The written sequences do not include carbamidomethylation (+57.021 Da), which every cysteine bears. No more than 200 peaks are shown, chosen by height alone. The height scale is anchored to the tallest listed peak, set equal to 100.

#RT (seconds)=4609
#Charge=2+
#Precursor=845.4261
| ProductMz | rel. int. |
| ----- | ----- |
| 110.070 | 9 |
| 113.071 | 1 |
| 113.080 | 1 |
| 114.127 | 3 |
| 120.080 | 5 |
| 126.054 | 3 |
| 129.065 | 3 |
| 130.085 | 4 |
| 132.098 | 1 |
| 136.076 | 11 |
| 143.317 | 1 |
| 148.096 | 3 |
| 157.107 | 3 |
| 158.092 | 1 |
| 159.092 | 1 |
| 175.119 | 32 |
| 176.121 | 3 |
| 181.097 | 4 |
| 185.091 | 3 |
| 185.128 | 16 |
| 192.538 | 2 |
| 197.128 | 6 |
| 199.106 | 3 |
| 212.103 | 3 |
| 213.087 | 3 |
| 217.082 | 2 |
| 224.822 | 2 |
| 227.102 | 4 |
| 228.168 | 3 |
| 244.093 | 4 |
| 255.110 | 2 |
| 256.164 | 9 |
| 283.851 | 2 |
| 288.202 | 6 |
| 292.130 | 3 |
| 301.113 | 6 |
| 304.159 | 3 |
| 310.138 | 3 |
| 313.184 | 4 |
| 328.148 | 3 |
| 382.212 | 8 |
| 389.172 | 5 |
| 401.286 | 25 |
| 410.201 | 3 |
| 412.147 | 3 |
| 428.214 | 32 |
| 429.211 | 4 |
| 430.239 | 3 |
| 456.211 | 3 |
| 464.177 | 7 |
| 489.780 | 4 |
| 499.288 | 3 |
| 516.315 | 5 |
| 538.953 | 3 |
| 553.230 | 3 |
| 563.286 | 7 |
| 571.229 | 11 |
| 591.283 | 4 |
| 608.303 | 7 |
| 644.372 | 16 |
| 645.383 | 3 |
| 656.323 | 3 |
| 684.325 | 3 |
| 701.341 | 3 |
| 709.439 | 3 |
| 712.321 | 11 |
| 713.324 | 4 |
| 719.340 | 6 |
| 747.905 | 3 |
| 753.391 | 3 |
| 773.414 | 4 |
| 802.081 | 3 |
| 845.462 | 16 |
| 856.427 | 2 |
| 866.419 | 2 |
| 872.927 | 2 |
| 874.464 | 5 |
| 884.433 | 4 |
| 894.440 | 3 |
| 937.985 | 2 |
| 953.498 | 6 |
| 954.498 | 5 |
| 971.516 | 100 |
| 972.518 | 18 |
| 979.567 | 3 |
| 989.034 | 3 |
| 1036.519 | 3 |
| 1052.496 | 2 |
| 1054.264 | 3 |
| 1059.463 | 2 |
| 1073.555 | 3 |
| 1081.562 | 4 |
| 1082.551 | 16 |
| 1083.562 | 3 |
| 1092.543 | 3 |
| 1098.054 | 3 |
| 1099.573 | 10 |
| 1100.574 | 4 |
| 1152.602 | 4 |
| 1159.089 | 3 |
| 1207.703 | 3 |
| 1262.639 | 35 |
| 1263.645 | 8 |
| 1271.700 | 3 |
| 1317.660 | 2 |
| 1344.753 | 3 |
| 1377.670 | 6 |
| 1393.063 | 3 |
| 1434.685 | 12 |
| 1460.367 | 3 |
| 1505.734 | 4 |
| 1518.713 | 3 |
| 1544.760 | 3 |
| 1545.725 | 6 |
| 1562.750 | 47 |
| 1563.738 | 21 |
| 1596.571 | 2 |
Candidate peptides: none found
Precursor neutral mass: 1688.838 Da

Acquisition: Sampled organism(s): Mus musculus. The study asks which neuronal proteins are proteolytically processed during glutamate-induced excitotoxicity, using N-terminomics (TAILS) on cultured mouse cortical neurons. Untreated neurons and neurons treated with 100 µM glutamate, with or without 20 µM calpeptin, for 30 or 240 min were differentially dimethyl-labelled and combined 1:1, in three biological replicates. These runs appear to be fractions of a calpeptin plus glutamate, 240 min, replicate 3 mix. RIPA lysates, acetone precipitation, reduction/alkylation, light/heavy formaldehyde dimethylation, 1:1 mixing, trypsin digestion, polyglycerol-aldehyde negative selection of N-terminal peptides (TAILS), SDB-RPS desalting, fractionation, LC-MS/MS on LTQ-Orbitrap. Proteolysis was carried out with trypsin. Instrument used: LTQ Orbitrap. Fragmentation used: HCD.